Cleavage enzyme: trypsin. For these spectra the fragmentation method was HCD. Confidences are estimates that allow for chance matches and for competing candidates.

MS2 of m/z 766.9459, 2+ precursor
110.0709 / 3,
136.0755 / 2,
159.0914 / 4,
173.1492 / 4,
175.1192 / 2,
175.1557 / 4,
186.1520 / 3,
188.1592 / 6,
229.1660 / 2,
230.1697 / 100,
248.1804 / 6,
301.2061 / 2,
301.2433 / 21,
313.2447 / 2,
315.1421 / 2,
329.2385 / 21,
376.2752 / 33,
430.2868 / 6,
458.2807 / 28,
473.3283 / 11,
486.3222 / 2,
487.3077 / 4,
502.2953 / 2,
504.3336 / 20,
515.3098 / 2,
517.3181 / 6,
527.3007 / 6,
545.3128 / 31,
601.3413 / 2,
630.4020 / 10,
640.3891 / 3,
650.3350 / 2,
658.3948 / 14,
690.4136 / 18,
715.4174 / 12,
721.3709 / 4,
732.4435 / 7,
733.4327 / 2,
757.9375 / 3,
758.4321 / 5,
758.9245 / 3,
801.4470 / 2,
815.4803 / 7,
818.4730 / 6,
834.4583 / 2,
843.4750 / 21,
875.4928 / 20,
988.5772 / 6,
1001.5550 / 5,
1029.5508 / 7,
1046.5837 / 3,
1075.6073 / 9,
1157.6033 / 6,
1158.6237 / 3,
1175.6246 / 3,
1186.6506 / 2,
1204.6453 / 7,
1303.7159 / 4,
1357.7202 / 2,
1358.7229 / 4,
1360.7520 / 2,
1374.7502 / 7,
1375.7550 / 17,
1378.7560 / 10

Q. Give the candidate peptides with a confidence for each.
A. [TMT6plex]-VESIGQWQK[TMT6plex]
Estimated probability: 99%
Competing matches: none in contention

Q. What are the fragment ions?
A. tag ion = 230.17; y1 = 376.28; b3 = 545.31; b2 = 458.28; b6 = 843.48; a1 = 301.24; b1 = 329.24; y5 = 875.49; y2 = 504.33; y3 = 690.41; b4 = 658.39; b5 = 715.42; a4 = 630.40; y7 = 1075.61; a6 = 815.48; y8 = 1204.65; b7 = 1029.55; b8 = 1157.60; a3 = 517.32; b3-H2O = 527.30; y4 = 818.47; a2 = 430.29; y6 = 988.58; precursor-NH3++ = 758.43; a7 = 1001.56; immonium W = 159.09; y2-NH3 = 487.31; precursor-H2O++ = 757.94; b4-H2O = 640.39; y4-NH3 = 801.45; internal QW = 315.14; y2-H2O = 486.32; y8-H2O = 1186.65